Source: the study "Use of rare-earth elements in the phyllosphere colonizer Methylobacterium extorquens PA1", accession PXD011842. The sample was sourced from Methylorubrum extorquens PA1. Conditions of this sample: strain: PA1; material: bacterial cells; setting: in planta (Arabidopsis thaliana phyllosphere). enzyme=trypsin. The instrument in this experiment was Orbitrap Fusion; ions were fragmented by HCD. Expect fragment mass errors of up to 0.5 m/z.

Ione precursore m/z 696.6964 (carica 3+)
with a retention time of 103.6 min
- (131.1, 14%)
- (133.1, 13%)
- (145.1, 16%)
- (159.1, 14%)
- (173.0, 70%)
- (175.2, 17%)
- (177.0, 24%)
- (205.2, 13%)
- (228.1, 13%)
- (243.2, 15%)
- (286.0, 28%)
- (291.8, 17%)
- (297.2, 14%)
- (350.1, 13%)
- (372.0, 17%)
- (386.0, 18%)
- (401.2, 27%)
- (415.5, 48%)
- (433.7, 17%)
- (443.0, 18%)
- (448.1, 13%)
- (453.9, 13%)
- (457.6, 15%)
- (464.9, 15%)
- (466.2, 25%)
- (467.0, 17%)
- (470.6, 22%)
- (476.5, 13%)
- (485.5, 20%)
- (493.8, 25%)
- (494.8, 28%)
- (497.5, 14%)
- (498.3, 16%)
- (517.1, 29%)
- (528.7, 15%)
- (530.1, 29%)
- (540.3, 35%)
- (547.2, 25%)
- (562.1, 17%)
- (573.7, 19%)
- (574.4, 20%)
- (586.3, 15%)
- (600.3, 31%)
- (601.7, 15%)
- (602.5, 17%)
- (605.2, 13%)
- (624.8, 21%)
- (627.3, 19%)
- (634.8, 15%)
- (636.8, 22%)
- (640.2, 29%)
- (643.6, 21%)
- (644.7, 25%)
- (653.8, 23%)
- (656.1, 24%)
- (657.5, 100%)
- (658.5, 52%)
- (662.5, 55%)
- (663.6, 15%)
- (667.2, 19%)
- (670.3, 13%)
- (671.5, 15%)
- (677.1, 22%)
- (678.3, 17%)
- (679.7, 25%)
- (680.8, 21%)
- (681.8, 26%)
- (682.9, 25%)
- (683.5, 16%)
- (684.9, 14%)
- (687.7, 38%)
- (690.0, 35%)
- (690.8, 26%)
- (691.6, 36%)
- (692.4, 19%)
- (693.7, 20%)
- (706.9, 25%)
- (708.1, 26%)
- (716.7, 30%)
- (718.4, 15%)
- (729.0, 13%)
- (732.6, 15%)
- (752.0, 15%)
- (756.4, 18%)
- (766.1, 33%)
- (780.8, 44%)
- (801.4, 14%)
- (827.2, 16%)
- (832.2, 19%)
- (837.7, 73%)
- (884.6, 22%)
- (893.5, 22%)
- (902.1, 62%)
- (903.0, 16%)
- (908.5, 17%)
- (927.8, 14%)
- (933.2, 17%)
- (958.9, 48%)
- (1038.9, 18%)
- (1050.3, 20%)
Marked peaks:
175.2: y1 +R
401.2: y3 +LL
600.3: y5 +AQ
657.5: y6 +G
884.6: y8 +NL
443.0: y8^2
837.7: y14^2
902.1: y15^2 +E
958.9: y16^2 +I
173.0: b1 +[+43.0058]-E
464.9: b7^2
716.7: y12^2 or b11^2
780.8: y13^2 or b13^2
658.5: y6 M+1
First choice: [+43.0058]-EIELEDRFENLGAQLLR, probability 0.90
Formula: C90H146N26O31
Calculated monoisotopic mass: 2087.0647 Da
Precursor mass error: +1.3 ppm
Intensity explained: 26%
Cleavages seen: 9 of 16
Source protein: Chaperonin GroEL (groL, A0AAX3WAC8)
Protein positions: 59-75
Species: Methylorubrum extorquens